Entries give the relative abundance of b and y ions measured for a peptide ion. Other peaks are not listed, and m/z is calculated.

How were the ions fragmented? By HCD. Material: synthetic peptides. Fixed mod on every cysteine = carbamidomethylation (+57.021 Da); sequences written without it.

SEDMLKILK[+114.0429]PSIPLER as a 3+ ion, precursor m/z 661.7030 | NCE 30
m/z=175.12, I=6 = y1
m/z=217.08, I=18 = b2
m/z=257.65, I=4 = y4++
m/z=332.11, I=20 = b3
m/z=406.24, I=19 = y7++
m/z=463.15, I=6 = b4
m/z=514.30, I=45 = y4
m/z=527.31, I=10 = y8++
m/z=576.23, I=7 = b5
m/z=586.82, I=6 = b9++
m/z=627.38, I=6 = y5
m/z=640.39, I=2 = y10++
m/z=704.33, I=1 = b6
m/z=704.44, I=9 = y11++
m/z=714.41, I=14 = y6
m/z=735.41, I=2 = b12++
m/z=760.98, I=5 = y12++
m/z=811.47, I=100 = y7
m/z=817.41, I=14 = b7
m/z=826.50, I=5 = y13++
m/z=884.01, I=22 = y14++
m/z=930.50, I=18 = b8
m/z=948.53, I=5 = y15++
m/z=1053.61, I=7 = y8
m/z=1166.69, I=4 = y9
m/z=1172.63, I=7 = b9
m/z=1279.77, I=2 = y10

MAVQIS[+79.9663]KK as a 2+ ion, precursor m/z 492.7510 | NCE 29
m/z=147.11, I=15 = y1
m/z=203.08, I=100 = b2
m/z=275.21, I=8 = y2
m/z=302.15, I=24 = b3
m/z=391.71, I=8 = y6++
m/z=427.23, I=5 = y7++
m/z=430.21, I=9 = b4
m/z=442.21, I=4 = y3
m/z=555.29, I=3 = y4
m/z=683.35, I=6 = y5
m/z=782.42, I=24 = y6
m/z=853.45, I=17 = y7

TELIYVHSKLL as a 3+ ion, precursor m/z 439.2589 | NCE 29
m/z=132.10, I=30 = y1
m/z=231.10, I=100 = b2
m/z=245.19, I=22 = y2
m/z=299.19, I=25 = y5++
m/z=344.18, I=14 = b3
m/z=348.72, I=13 = y6++
m/z=373.28, I=11 = y3
m/z=430.26, I=62 = y7++
m/z=457.27, I=3 = b4
m/z=460.31, I=27 = y4
m/z=486.80, I=48 = y8++
m/z=543.34, I=38 = y9++
m/z=597.37, I=62 = y5
m/z=607.86, I=5 = y10++
m/z=620.33, I=2 = b5
m/z=696.44, I=29 = y6
m/z=859.50, I=59 = y7
m/z=972.59, I=13 = y8

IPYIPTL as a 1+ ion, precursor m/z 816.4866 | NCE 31
m/z=211.14, I=23 = b2
m/z=233.15, I=5 = y2
m/z=330.20, I=42 = y3
m/z=374.21, I=100 = b3
m/z=443.29, I=6 = y4
m/z=487.29, I=31 = b4
m/z=685.39, I=2 = b6
m/z=703.40, I=4 = y6

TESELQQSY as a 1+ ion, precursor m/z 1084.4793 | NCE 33
m/z=182.08, I=26 = y1
m/z=231.10, I=70 = b2
m/z=269.11, I=51 = y2
m/z=318.13, I=40 = b3
m/z=397.17, I=23 = y3
m/z=447.17, I=100 = b4
m/z=525.23, I=12 = y4
m/z=560.26, I=57 = b5
m/z=638.31, I=6 = y5
m/z=688.31, I=28 = b6
m/z=816.37, I=14 = b7
m/z=903.41, I=6 = b8

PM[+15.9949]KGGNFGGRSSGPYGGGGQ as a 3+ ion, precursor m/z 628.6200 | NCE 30
m/z=147.08, I=100 = y1
m/z=204.10, I=58 = y2
m/z=245.10, I=23 = b2
m/z=261.12, I=22 = y3
m/z=318.14, I=17 = y4
m/z=373.19, I=6 = b3
m/z=375.16, I=32 = y5
m/z=430.21, I=2 = b4
m/z=487.23, I=3 = b5
m/z=509.75, I=5 = b10++
m/z=538.23, I=3 = y6
m/z=553.26, I=3 = b11++
m/z=596.78, I=8 = b12++
m/z=601.28, I=10 = b6
m/z=625.29, I=45 = b13++
m/z=635.28, I=6 = y7
m/z=673.82, I=7 = b14++
m/z=692.30, I=3 = y8
m/z=748.34, I=5 = b7
m/z=755.35, I=59 = b15++
m/z=756.33, I=12 = y17++
m/z=783.86, I=30 = b16++
m/z=812.37, I=34 = b17++
m/z=820.38, I=4 = y18++
m/z=840.88, I=41 = b18++
m/z=869.39, I=50 = b19++
m/z=1136.51, I=3 = y13

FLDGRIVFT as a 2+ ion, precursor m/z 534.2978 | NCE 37
m/z=120.07, I=22 = y1
m/z=261.16, I=10 = b2
m/z=267.13, I=16 = y2
m/z=589.31, I=14 = b5
m/z=692.41, I=36 = y6
m/z=702.39, I=15 = b6
m/z=801.46, I=23 = b7
m/z=807.44, I=100 = y7
m/z=920.52, I=35 = y8
m/z=948.53, I=5 = b8

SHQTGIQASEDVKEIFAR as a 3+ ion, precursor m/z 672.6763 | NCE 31
m/z=175.12, I=26 = y1
m/z=225.10, I=100 = b2
m/z=246.16, I=4 = y2
m/z=353.16, I=28 = b3
m/z=376.69, I=5 = b7++
m/z=382.23, I=12 = y6++
m/z=393.22, I=9 = y3
m/z=412.21, I=7 = b8++
m/z=431.76, I=12 = y7++
m/z=454.20, I=4 = b4
m/z=489.27, I=4 = y8++
m/z=506.31, I=17 = y4
m/z=597.31, I=9 = y10++
m/z=624.31, I=16 = b6
m/z=632.83, I=9 = y11++
m/z=635.35, I=37 = y5
m/z=696.86, I=8 = y12++
m/z=752.37, I=11 = b7
m/z=763.45, I=28 = y6
m/z=781.91, I=16 = y14++
m/z=823.41, I=10 = b8
m/z=832.44, I=23 = y15++
m/z=862.51, I=11 = y7
m/z=896.47, I=25 = y16++
m/z=977.54, I=14 = y8
m/z=1106.58, I=11 = y9
m/z=1154.51, I=9 = b11
m/z=1193.62, I=18 = y10
m/z=1253.58, I=4 = b12
m/z=1264.65, I=18 = y11
m/z=1392.71, I=9 = y12

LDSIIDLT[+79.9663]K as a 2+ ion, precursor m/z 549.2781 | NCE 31
m/z=147.11, I=65 = y1
m/z=229.12, I=100 = b2
m/z=316.15, I=46 = b3
m/z=328.13, I=11 = y2
m/z=429.23, I=19 = b4
m/z=556.24, I=36 = y4
m/z=669.32, I=67 = y5
m/z=869.44, I=77 = y7
m/z=984.46, I=47 = y8

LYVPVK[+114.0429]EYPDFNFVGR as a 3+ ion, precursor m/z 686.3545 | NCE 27
m/z=175.12, I=1 = y1
m/z=232.14, I=4 = y2
m/z=277.15, I=76 = b2
m/z=331.21, I=5 = y3
m/z=370.20, I=2 = y6++
m/z=376.22, I=10 = b3
m/z=476.24, I=15 = y8++
m/z=478.28, I=5 = y4
m/z=557.77, I=3 = y9++
m/z=592.32, I=7 = y5
m/z=739.39, I=9 = y6
m/z=743.36, I=13 = y11++
m/z=792.89, I=3 = y12++
m/z=841.42, I=100 = y13++
m/z=854.42, I=5 = y7
m/z=890.95, I=28 = y14++
m/z=951.47, I=31 = y8
m/z=1106.59, I=1 = b8
m/z=1114.53, I=8 = y9
m/z=1243.57, I=7 = y10
m/z=1485.71, I=2 = y11

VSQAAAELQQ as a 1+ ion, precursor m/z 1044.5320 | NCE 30
m/z=147.08, I=23 = y1
m/z=187.11, I=8 = b2
m/z=275.14, I=60 = y2
m/z=315.17, I=34 = b3
m/z=386.20, I=60 = b4
m/z=388.22, I=31 = y3
m/z=457.24, I=60 = b5
m/z=517.26, I=15 = y4
m/z=528.28, I=64 = b6
m/z=588.30, I=17 = y5
m/z=657.32, I=100 = b7
m/z=770.40, I=44 = b8
m/z=898.46, I=17 = b9

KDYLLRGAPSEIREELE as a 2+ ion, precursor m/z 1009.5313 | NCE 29
m/z=244.13, I=2 = b2
m/z=261.14, I=1 = y2
m/z=407.19, I=1 = b3
m/z=520.28, I=2 = b4
m/z=633.36, I=2 = b5
m/z=675.33, I=1 = y5
m/z=693.35, I=1 = y12++
m/z=749.90, I=1 = y13++
m/z=750.42, I=7 = b13++
m/z=788.41, I=20 = y6
m/z=806.44, I=4 = y14++
m/z=814.94, I=5 = b14++
m/z=879.46, I=18 = b15++
m/z=887.97, I=100 = y15++
m/z=917.52, I=4 = b8
m/z=936.00, I=8 = b16++
m/z=1101.54, I=7 = y9
m/z=1229.60, I=6 = y11
m/z=1230.65, I=11 = b11

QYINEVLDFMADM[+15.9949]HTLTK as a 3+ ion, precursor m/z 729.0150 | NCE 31
m/z=147.11, I=28 = y1
m/z=248.16, I=36 = y2
m/z=292.13, I=25 = b2
m/z=361.24, I=9 = y3
m/z=405.21, I=11 = b3
m/z=462.29, I=30 = y4
m/z=532.25, I=29 = y9++
m/z=599.35, I=11 = y5
m/z=605.78, I=13 = y10++
m/z=663.30, I=25 = y11++
m/z=719.84, I=51 = y12++
m/z=746.39, I=14 = y6
m/z=747.37, I=13 = b6
m/z=769.37, I=37 = y13++
m/z=833.89, I=11 = y14++
m/z=861.41, I=53 = y7
m/z=890.92, I=27 = y15++
m/z=932.45, I=100 = y8
m/z=1063.49, I=56 = y9
m/z=1210.56, I=30 = y10
m/z=1325.59, I=38 = y11
m/z=1438.67, I=28 = y12
m/z=1439.65, I=11 = b12